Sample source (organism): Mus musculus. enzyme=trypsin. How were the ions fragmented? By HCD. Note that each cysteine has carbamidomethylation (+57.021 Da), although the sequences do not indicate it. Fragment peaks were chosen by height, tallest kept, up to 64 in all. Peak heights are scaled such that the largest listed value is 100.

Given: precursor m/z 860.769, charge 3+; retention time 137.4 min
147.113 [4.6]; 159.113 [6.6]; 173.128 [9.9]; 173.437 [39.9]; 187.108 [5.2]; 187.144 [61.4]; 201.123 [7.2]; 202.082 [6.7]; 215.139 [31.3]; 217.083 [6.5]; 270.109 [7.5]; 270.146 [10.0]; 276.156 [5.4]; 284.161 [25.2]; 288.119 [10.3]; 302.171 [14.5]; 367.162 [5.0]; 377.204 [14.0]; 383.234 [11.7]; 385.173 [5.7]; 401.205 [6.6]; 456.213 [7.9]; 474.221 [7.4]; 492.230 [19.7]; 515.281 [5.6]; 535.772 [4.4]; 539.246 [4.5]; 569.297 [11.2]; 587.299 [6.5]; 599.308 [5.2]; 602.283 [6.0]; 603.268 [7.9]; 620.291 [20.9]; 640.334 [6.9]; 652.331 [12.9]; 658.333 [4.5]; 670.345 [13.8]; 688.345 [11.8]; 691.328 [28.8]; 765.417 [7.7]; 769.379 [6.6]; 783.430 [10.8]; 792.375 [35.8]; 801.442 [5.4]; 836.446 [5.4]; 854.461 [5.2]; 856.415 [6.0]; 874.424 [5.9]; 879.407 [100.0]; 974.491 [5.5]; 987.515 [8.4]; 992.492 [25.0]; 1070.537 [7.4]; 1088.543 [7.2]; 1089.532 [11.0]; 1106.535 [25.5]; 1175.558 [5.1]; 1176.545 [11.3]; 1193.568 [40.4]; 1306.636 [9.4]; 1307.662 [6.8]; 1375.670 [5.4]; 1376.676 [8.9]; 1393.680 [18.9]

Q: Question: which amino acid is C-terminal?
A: Lysine, K.

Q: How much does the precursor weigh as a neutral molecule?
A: 2579.285 Da, calculated as (m/z − 1.00728) × 3.

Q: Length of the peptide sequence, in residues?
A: Residues: 25.

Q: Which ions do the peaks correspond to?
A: 147.113 is y(1); 159.113 is internal-SV-CO; 173.128 is internal-LS-CO; 187.108 is internal-SV; 187.144 is a(2); 201.123 is internal-LS; 202.082 is internal-SN; 215.139 is b(2); 217.083 is internal-SE; 270.109 is internal-SEA-H2O; 276.156 is y(2); 284.161 is b(3)-H2O; 288.119 is internal-SEA; 302.171 is b(3); 377.204 is y(3); 383.234 is b(4)-H2O; 401.205 is internal-SEAL; 474.221 is y(4)-H2O; 492.230 is y(4); 599.308 is b(6)-H2O; 602.283 is y(5)-H2O; 603.268 is y(5)-NH3; 620.291 is y(5); 670.345 is b(7)-H2O; 688.345 is b(7); 691.328 is y(6); 783.430 is b(8)-H2O; 792.375 is y(7); 801.442 is b(8); 854.461 is b(9)-H2O; 879.407 is y(8); 974.491 is y(9)-H2O; 992.492 is y(9); 1070.537 is b(11)-H2O; 1088.543 is b(11); 1106.535 is y(10); 1175.558 is y(11)-H2O; 1176.545 is y(11)-NH3; 1193.568 is y(11); 1306.636 is y(12); 1375.670 is y(13)-H2O; 1376.676 is y(13)-H2O+i; 1393.680 is y(13)

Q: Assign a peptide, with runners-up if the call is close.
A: TLSVSEALADTVSLSNLSTAQDTEK - confident, 99%